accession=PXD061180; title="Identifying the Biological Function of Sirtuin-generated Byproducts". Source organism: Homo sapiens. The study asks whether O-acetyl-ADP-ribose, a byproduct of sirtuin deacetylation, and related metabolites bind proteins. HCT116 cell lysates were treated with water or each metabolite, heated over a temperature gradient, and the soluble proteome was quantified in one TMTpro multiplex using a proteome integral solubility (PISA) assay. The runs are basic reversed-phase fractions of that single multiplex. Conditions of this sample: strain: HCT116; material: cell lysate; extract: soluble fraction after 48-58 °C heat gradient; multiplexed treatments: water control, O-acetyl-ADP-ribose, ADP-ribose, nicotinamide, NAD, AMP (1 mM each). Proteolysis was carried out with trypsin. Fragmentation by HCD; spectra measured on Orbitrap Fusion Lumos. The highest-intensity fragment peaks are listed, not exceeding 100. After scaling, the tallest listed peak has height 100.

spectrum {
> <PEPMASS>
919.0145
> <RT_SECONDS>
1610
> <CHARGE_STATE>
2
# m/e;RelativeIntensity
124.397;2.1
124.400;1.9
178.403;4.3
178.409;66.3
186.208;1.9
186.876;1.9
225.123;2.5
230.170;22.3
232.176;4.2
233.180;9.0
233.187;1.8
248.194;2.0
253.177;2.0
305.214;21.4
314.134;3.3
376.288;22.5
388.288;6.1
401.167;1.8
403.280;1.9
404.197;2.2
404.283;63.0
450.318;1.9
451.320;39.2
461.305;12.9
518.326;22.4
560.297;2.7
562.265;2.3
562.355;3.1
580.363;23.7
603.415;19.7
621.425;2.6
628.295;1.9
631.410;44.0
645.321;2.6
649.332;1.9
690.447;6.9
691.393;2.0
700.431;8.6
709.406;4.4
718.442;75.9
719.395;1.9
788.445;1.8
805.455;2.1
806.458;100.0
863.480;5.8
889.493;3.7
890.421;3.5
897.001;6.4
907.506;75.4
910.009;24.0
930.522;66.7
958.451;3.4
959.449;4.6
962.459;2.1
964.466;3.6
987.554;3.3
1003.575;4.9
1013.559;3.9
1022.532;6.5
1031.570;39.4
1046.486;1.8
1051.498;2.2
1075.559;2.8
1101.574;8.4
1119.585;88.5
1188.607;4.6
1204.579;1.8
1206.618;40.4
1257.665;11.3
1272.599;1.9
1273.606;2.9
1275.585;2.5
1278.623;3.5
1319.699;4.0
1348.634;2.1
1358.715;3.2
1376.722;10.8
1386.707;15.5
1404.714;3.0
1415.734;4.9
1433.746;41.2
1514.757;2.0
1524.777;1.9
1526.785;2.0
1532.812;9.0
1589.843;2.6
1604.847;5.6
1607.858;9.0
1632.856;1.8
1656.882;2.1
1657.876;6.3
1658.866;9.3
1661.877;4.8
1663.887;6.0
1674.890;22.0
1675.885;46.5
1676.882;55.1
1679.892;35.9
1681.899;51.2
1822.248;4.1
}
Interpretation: (tmtpro)-VGGLSPDTPEEK(tmtpro) - high
Chemical formula: C68[13C]14H135N15[15N]4O27
Theoretical neutral mass: 1836.0126 Da
Intensity explained: 66%
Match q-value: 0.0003
Protein: Heterogeneous nuclear ribonucleoprotein D0 (HNRNPD, Q14103)
Location: 186-197
Protein's organism: Homo sapiens
Neutral mass: 1836.014 Da
Fragment ions: 451.320 is y1+, 580.363 is y2+, 709.406 is y3+, 806.458 is y4+, 907.506 is y5+, 1022.532 is y6+, 1119.585 is y7+, 560.297 is y7++, 1206.618 is y8+, 1319.699 is y9+, 1376.722 is y10+, 1433.746 is y11+, 404.283 is b1+, 461.305 is b2+, 518.326 is b3+, 631.410 is b4+, 718.442 is b5+, 930.522 is b7+, 1031.570 is b8+, 1257.665 is b10+, 1386.707 is b11+, 562.355 is y2-H2O+, 691.393 is y3-H2O+, 788.445 is y4-H2O+, 889.493 is y5-H2O+, 1101.574 is y7-H2O+, 1188.607 is y8-H2O+, 1358.715 is y10-H2O+, 1415.734 is y11-H2O+, 700.431 is b5-H2O+, 1013.559 is b8-H2O+, 376.288 is a1+, 603.415 is a4+, 690.447 is a5+, 1003.575 is a8+, 910.009 is parent-H2O++, 314.134 is int(PDT), 401.167 is int(SPDT), 305.214 is whole tag